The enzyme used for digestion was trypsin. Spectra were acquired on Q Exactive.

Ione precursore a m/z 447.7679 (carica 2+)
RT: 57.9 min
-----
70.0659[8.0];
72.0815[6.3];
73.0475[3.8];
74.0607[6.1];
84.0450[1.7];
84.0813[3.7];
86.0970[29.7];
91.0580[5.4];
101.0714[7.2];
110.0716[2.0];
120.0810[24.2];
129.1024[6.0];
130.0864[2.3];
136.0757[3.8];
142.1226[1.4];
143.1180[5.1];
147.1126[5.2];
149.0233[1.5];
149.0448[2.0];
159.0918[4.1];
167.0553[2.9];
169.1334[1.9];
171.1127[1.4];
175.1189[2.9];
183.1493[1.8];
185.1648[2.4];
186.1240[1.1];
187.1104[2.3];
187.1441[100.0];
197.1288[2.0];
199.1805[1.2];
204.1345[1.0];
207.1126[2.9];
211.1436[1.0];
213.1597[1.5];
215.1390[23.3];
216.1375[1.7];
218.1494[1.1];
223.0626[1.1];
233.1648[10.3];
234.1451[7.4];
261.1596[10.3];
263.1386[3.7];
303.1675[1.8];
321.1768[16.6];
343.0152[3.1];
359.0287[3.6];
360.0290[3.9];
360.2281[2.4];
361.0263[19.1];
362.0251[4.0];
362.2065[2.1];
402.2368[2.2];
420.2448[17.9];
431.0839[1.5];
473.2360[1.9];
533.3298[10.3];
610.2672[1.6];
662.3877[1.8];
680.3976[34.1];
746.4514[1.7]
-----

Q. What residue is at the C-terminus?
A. It is lysine (K).

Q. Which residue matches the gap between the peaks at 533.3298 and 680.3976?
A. Here the gap is 147.0678, a match for phenylalanine (F) with its residue mass of 147.0684.

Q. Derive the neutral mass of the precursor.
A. That works out to 893.521 Da: (m/z − 1.00728) × 2.

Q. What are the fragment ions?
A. immonium V 72.08; a1 74.06; immonium K-NH3 84.08; immonium L/I 86.10; immonium F 120.08; y1-H2O 129.10; y1-NH3 130.09; y1 147.11; internal-IV-CO 185.16; a2 187.14; b2-H2O 197.13; internal-IV 213.16; b2 215.14; internal-LF-CO 233.16; y2 234.15; internal-LF 261.16; y3-H2O 303.17; y3 321.18; internal-FIV 360.23; b3 362.21; y4-H2O 402.24; y4 420.24; y5 533.33; y6-H2O 662.39; y6 680.40

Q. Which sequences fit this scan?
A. {"TLFIVSSK": "99%"}